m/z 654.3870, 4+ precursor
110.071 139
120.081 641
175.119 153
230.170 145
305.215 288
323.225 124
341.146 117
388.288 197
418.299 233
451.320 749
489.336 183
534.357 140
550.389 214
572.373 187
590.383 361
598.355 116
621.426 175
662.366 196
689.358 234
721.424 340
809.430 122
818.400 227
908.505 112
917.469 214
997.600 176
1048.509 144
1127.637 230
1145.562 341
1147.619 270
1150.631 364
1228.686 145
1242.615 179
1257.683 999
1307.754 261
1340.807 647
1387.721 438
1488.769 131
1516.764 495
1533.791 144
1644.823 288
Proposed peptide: [TMTpro]-LEDFVK[TMTpro]PENVDVAVK[TMTpro]
Probability: 99%
Modified residues: a TMTpro tag on the N-terminus, a TMTpro tag on K6 and a TMTpro tag on K15; Precursor mass error: -0.4 ppm; Cleavages seen: 8 of 14; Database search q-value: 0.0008; Protein: Squalene synthase (Fdft1, Q02769); Protein positions: 243-257; Species: Rattus norvegicus; Observed mass: 2613.519 Da; Order taken from the database: E2-D3, P7-V12
Explained peaks:
110.071 139 none
120.081 641 Imm-F
175.119 153 none
230.170 145 none
305.215 288 intact tag
323.225 124 none
341.146 117 internal PEN
388.288 197 none
418.299 233 b1
451.320 749 y1
489.336 183 none
534.357 140 none
550.389 214 y2
572.373 187 none
590.383 361 none
598.355 116 none
621.426 175 y3
662.366 196 b3
689.358 234 none
721.424 340 none
809.430 122 b4
818.400 227 none
908.505 112 b5
917.469 214 none
997.600 176 none
1048.509 144 none
1127.637 230 none
1145.562 341 none
1147.619 270 none
1150.631 364 none
1228.686 145 none
1242.615 179 none
1257.683 999 none
1307.754 261 none
1340.807 647 b6
1387.721 438 none
1488.769 131 none
1516.764 495 none
1533.791 144 none
1644.823 288 none
Apparently also in the isolation window: [TMTpro]-LATMPPMVEGEGLASR [z=3] - y1 175.12, b2 489.34, b3 590.38, y7 689.36, b4 721.42, y8 818.40, y9 917.47, y10 1048.51, y11 1145.56, y12 1242.62

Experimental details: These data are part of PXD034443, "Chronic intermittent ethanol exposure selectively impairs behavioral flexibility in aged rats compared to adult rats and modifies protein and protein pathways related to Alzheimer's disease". The sample was prepared from Rattus norvegicus. Sample conditions: material: hippocampus; time: aged (70 weeks old at start); tmt mix: ethanol gavage and water gavage rats; fraction: 4. The proteins underwent trypsin digestion. Acquisition instrument: Q Exactive HF.